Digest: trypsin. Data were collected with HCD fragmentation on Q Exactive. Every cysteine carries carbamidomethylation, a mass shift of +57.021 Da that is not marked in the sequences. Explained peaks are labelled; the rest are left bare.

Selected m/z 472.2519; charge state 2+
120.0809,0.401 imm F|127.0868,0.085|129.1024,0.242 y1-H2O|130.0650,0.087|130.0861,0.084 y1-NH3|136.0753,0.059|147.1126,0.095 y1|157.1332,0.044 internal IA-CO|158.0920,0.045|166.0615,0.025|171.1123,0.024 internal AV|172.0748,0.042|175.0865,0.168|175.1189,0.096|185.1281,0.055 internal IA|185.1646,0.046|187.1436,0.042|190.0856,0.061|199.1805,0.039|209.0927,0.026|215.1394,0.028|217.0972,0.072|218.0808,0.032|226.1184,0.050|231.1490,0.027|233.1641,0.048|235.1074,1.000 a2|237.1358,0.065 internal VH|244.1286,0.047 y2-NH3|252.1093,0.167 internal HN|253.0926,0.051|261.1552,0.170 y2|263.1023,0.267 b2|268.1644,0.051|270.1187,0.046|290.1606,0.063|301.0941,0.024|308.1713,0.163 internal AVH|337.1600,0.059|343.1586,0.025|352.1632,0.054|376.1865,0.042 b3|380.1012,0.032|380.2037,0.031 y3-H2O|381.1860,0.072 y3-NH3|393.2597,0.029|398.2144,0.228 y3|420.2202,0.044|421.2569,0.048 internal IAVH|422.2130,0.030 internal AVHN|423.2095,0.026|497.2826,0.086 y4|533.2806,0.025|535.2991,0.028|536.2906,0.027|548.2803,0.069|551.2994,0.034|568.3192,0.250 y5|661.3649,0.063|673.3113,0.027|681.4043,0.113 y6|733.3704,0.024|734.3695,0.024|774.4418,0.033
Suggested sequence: DFIAVHNK, secure, 99%
Chemical formula: C43H66N12O12
Precursor mass error: -3.2 ppm
Matched intensity: 66%
Observed mass: 942.489 Da